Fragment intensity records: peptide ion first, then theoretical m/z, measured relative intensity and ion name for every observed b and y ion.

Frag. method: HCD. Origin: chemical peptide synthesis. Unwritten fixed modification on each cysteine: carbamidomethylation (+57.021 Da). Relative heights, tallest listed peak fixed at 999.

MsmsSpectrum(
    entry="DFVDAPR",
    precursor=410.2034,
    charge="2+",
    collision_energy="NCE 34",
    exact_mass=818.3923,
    ions=[(175.119, 999, "y1+"), (263.103, 69, "b2+"), (272.172, 34, "y2+"), (343.209, 195, "y3+"), (458.236, 61, "y4+"), (557.304, 38, "y5+")]
)

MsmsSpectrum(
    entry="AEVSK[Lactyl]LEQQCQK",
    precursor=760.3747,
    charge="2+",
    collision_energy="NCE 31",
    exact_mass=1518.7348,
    ions=[(147.113, 179, "y1+"), (201.087, 999, "b2+"), (275.171, 73, "y2+"), (300.155, 226, "b3+"), (387.187, 146, "b4+"), (587.304, 60, "b5+"), (687.322, 2, "b11++"), (700.388, 81, "b6+"), (829.430, 47, "b7+"), (1085.547, 12, "b9+"), (1220.594, 1, "y9+"), (1373.637, 2, "b11+")]
)

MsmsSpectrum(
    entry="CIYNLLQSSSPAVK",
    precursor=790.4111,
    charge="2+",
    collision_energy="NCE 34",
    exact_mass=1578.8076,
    ions=[(147.113, 881, "y1+"), (246.181, 161, "y2+"), (274.122, 999, "b2+"), (317.218, 119, "y3+"), (414.271, 928, "y4+"), (437.185, 282, "b3+"), (501.303, 372, "y5+"), (551.228, 161, "b4+"), (588.335, 205, "y6+"), (664.312, 237, "b5+"), (675.367, 611, "y7+"), (803.426, 517, "y8+"), (916.510, 905, "y9+"), (1029.594, 261, "y10+"), (1143.637, 342, "y11+"), (1306.700, 546, "y12+"), (1334.641, 102, "b12+")]
)

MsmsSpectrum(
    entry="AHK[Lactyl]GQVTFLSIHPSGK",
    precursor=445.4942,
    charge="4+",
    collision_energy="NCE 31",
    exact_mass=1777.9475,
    ions=[(137.078, 57, "b3+++"), (147.113, 999, "y1+"), (209.103, 136, "b2+"), (263.143, 151, "y5++"), (291.166, 89, "y3+"), (297.653, 124, "b5++"), (329.187, 234, "y9+++"), (352.194, 66, "b9+++"), (363.201, 348, "y7++"), (388.219, 612, "y4+"), (397.711, 125, "b7++"), (409.219, 208, "b3+"), (419.743, 133, "y8++"), (438.579, 169, "y12+++"), (466.241, 165, "b4+"), (493.277, 137, "y9++"), (524.291, 13, "y14+++"), (525.278, 319, "y5+"), (543.801, 175, "y10++"), (571.304, 10, "b10++"), (594.299, 408, "b5+"), (638.362, 428, "y6+"), (693.368, 397, "b6+"), (725.394, 291, "y7+"), (838.478, 278, "y8+")]
)

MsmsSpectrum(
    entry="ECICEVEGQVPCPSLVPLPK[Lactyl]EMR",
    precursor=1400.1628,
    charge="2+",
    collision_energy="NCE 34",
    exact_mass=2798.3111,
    ions=[(175.119, 439, "y1+"), (306.159, 162, "y2+"), (732.371, 506, "y5+"), (942.508, 999, "y7+"), (1041.576, 141, "y8+"), (1338.745, 129, "y11+")]
)

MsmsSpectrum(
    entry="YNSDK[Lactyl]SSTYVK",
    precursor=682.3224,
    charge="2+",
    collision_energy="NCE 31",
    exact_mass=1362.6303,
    ions=[(147.113, 617, "y1+"), (246.181, 350, "y2+"), (278.114, 906, "b2+"), (365.146, 113, "b3+"), (409.245, 242, "y3+"), (442.740, 66, "y7++"), (480.173, 87, "b4+"), (500.253, 27, "y8++"), (510.292, 179, "y4+"), (543.769, 62, "y9++"), (597.324, 323, "y5+"), (600.791, 39, "y10++"), (680.289, 25, "b5+"), (684.356, 805, "y6+"), (854.353, 2, "b7+"), (884.472, 498, "y7+"), (955.400, 20, "b8+"), (999.499, 318, "y8+"), (1086.531, 999, "y9+"), (1118.464, 1, "b9+"), (1200.574, 203, "y10+"), (1217.532, 4, "b10+")]
)

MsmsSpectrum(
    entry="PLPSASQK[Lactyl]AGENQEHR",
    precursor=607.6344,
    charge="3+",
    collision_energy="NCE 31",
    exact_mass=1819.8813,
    ions=[(156.593, 30, "y2++"), (175.119, 308, "y1+"), (211.144, 415, "b2+"), (221.114, 24, "y3++"), (308.197, 21, "b3+"), (312.178, 167, "y2+"), (342.165, 41, "y5++"), (395.229, 31, "b4+"), (435.197, 74, "y7++"), (441.220, 163, "y3+"), (470.715, 13, "y8++"), (476.759, 21, "b9++"), (553.298, 5, "b6+"), (569.279, 119, "y4+"), (569.791, 21, "b11++"), (570.773, 40, "y9++"), (634.803, 8, "y10++"), (678.319, 137, "y11++"), (681.357, 16, "b7+"), (683.322, 140, "y5+"), (713.837, 208, "y12++"), (757.353, 224, "y13++"), (805.880, 999, "y14++"), (812.365, 49, "y6+"), (823.892, 13, "b15++"), (862.422, 32, "y15++"), (869.386, 359, "y7+"), (881.473, 14, "b8+"), (940.423, 446, "y8+"), (1009.531, 10, "b10+"), (1138.574, 55, "b11+"), (1140.539, 85, "y9+"), (1268.598, 11, "y10+"), (1355.630, 14, "y11+"), (1426.667, 14, "y12+"), (1513.699, 19, "y13+")]
)

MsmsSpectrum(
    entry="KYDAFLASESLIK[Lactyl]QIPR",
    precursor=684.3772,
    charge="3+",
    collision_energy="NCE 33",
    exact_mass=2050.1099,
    ions=[(175.119, 309, "y1+"), (272.172, 817, "y2+"), (357.219, 71, "y5++"), (385.256, 217, "y3+"), (407.193, 34, "b3+"), (413.761, 105, "y6++"), (478.230, 62, "b4+"), (513.314, 485, "y4+"), (625.298, 206, "b5+"), (713.430, 999, "y5+"), (738.382, 250, "b6+"), (809.419, 241, "b7+"), (826.515, 869, "y6+"), (896.451, 63, "b8+"), (939.599, 190, "y7+"), (1025.494, 93, "b9+"), (1026.631, 263, "y8+"), (1112.526, 152, "b10+"), (1155.673, 35, "y9+"), (1225.610, 164, "b11+"), (1242.705, 57, "y10+"), (1313.742, 46, "y11+"), (1338.694, 84, "b12+")]
)

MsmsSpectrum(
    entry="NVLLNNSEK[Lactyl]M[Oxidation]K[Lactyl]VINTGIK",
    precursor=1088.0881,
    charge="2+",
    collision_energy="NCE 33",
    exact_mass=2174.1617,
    ions=[(147.113, 149, "y1+"), (214.119, 999, "b2+"), (260.197, 51, "y2+"), (317.218, 270, "y3+"), (327.203, 925, "b3+"), (418.266, 254, "y4+"), (440.287, 107, "b4+"), (532.309, 717, "y5+"), (645.393, 732, "y6+"), (744.461, 363, "y7+"), (944.578, 254, "y8+"), (1091.613, 153, "y9+"), (1291.729, 178, "y10+"), (1420.772, 132, "y11+"), (1507.804, 163, "y12+"), (1621.847, 140, "y13+"), (1735.890, 125, "y14+")]
)

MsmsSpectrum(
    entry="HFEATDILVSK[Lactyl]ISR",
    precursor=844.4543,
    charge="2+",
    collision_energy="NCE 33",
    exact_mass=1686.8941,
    ions=[(175.119, 981, "y1+"), (285.135, 542, "b2+"), (485.214, 120, "b4+"), (662.383, 144, "y5+"), (701.289, 81, "b6+"), (713.882, 898, "b12++"), (761.452, 138, "y6+"), (814.373, 999, "b7+"), (874.536, 151, "y7+"), (987.620, 159, "y8+"), (1102.647, 183, "y9+"), (1203.694, 166, "y10+"), (1274.731, 242, "y11+"), (1403.774, 572, "y12+"), (1550.842, 289, "y13+")]
)

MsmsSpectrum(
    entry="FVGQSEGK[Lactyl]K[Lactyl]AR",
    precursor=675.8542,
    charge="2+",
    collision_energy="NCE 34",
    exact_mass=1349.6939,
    ions=[(175.119, 100, "y1+"), (246.156, 79, "y2+"), (247.144, 247, "b2+"), (304.166, 41, "b3+"), (432.224, 16, "b4+"), (446.272, 129, "y3+"), (460.246, 25, "y7++"), (519.256, 8, "b5+"), (524.275, 8, "y8++"), (552.786, 10, "y9++"), (602.320, 12, "y10++"), (646.388, 37, "y4+"), (703.410, 354, "y5+"), (832.452, 229, "y6+"), (919.484, 658, "y7+"), (1047.543, 100, "y8+"), (1104.564, 999, "y9+"), (1105.552, 532, "b9+"), (1203.633, 32, "y10+")]
)